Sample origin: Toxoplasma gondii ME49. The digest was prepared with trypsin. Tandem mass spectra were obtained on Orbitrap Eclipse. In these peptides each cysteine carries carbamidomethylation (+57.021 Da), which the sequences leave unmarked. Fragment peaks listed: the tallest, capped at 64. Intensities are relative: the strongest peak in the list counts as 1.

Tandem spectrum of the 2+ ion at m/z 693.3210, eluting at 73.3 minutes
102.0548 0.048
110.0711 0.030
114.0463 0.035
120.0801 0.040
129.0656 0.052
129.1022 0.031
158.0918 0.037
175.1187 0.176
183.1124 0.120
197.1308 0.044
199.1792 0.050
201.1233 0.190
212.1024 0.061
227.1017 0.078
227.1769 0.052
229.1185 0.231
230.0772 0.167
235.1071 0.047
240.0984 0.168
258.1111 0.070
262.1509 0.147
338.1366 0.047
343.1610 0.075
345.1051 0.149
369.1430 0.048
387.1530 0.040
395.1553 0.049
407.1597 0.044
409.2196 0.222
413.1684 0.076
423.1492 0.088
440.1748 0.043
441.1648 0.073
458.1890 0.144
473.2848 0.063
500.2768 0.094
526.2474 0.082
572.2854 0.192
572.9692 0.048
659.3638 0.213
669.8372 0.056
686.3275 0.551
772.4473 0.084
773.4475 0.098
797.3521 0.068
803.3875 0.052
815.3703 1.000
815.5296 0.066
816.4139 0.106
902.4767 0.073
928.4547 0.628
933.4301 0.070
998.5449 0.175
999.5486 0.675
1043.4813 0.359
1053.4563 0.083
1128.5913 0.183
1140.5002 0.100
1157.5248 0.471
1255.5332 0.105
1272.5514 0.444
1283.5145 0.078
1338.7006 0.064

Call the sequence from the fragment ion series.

The precursor ion (m/z 693.3210, charge 2+) has a neutral mass of 1384.627 Da.

From the C-terminus, the y series, with water plus one proton (19.018) as its origin:
y1 175.1187: +156.1009 = R
y2 262.1509: +87.0322 = S
y3 409.2196: +147.0687 = F
y4 572.2854: +163.0658 = Y
y5 686.3275: +114.0421 = N
y6 815.3703: +129.0428 = E
y7 928.4547: +113.0844 = L/I
y8 1043.4813: +115.0266 = D
y9 1157.5248: +114.0435 = N
y10 1272.5514: +115.0266 = D
Difference between MH+ and the last y ion: 113.08 = L/I

b ions read from the N-terminal end; the starting point is a proton (1.007):
b2 229.1185: +228.1112 = a gap that could be D + L/I, or E + V, or M + P
b3 343.1610: +114.0425 = N
b4 458.1890: +115.0280 = D

The peptide in the match is LDNDLENYFSR, at 1384.626 Da by calculation. The masses do not tell L from I, so that choice is not read from the ladders.

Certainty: 99%
Interpreted peaks: 175.1187 y1, 262.1509 y2, 409.2196 y3, 572.2854 y4, 686.3275 y5, 815.3703 y6, 928.4547 y7, 1043.4813 y8, 1157.5248 y9, 1272.5514 y10, 229.1185 b2, 343.1610 b3, 458.1890 b4, 158.0918 y1-17, 797.3521 y6-18, 1140.5002 y9-17, 1255.5332 y10-17, 440.1748 b4-18, 441.1648 b4-17, 201.1233 a2, 230.0772 internal-DN, 235.1071 internal-FS, 345.1051 internal-DND, 407.1597 internal-ENY, 102.0548 imm E, 120.0801 imm F
Probable second peptide in the scan: EQEPEIWNAIR [z=2] - 258.1111 b2, 387.1530 b3, 473.2848 y4, 659.3638 y5, 772.4473 y6, 998.5449 y8